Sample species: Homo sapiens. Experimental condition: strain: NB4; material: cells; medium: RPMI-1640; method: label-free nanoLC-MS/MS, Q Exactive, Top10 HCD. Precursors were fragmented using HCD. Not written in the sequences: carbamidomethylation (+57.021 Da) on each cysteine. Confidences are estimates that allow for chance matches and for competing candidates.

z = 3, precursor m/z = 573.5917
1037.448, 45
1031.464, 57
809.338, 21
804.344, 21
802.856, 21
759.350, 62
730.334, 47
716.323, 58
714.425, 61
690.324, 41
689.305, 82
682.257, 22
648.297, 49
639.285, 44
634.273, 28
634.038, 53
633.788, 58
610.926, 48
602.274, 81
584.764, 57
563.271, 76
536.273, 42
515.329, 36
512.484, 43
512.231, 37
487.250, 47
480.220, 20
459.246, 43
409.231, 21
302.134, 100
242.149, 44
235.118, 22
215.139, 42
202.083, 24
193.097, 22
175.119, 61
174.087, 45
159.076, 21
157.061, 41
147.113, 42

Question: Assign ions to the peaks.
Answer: 302.134 y3; 487.250 y5; 602.274 y6; 689.305 y7; 804.344 y8; 1031.464 y11; 584.764 y12^2+; 759.350 y15^2+; 802.856 y16^2+; 202.083 b2; 174.087 a2

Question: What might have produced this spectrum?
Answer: NSSYVHGGLDSN[Deamidated]GKPAD - high

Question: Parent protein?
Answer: Ras GTPase-activating protein-binding protein 1 (G3BP1, Q13283), residues 37 to 53.

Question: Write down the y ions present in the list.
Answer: y3, y5, y6, y7, y8, y11, y12, y15 and y16.

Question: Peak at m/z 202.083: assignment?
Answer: m/z 202.083 represents b2, namely the first 2 residues (NS), charge 1+.